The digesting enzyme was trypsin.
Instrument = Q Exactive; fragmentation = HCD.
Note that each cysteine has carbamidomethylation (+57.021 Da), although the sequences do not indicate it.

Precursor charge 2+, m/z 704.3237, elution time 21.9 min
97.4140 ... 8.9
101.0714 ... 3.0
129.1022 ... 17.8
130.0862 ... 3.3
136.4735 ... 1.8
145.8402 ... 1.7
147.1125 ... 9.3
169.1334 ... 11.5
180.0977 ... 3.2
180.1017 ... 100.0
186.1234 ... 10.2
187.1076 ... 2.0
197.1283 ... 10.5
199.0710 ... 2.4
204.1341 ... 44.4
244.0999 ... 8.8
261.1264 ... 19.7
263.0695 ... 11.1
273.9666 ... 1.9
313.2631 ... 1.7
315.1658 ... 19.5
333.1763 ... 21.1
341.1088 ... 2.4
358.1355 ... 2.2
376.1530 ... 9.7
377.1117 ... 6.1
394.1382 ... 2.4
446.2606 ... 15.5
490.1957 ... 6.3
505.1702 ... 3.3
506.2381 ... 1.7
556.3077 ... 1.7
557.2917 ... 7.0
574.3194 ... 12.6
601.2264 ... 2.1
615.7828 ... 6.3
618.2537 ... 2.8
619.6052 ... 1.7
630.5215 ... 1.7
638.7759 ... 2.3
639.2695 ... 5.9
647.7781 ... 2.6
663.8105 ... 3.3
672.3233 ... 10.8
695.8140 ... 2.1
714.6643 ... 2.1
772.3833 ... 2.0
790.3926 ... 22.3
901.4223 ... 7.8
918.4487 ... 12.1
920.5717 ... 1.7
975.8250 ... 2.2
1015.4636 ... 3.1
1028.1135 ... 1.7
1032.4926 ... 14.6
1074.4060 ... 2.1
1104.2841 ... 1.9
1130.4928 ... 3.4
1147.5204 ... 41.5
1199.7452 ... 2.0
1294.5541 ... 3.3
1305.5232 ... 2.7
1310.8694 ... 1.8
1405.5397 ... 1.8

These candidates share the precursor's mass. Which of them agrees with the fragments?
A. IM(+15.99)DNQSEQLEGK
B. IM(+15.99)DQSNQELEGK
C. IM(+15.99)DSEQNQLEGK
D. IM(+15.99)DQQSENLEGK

A, sequence IM(+15.99)DNQSEQLEGK. In terms of matched b and y ions, the counts are 15 for A, 10 for B, 11 for C and 10 for D.

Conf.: 99%
Matched peaks:
101.0714	immonium Q
129.1022	y1-H2O
130.0862	y1-NH3
147.1125	y1
186.1234	y2-H2O
187.1076	y2-NH3
197.1283	b2-CH4SO
204.1341	y2
261.1264	b2
263.0695	int(M(+15.99)D)
315.1658	y3-H2O
333.1763	y3
358.1355	int(DNQ)
376.1530	b3
377.1117	int(M(+15.99)DN)
446.2606	y4
490.1957	b4
505.1702	int(M(+15.99)DNQ)
556.3077	y5-H2O
557.2917	y5-NH3
574.3194	y5
601.2264	b5-NH3
615.7828	y11-CH4SO 2+
618.2537	b5
638.7759	y11-H2O 2+
639.2695	y11-NH3 2+
647.7781	y11 2+
672.3233	p-CH4SO 2+
695.8140	p-NH3 2+
772.3833	y7-H2O
790.3926	y7
901.4223	y8-NH3
918.4487	y8
1015.4636	y9-NH3
1032.4926	y9
1130.4928	y10-NH3
1147.5204	y10
1294.5541	y11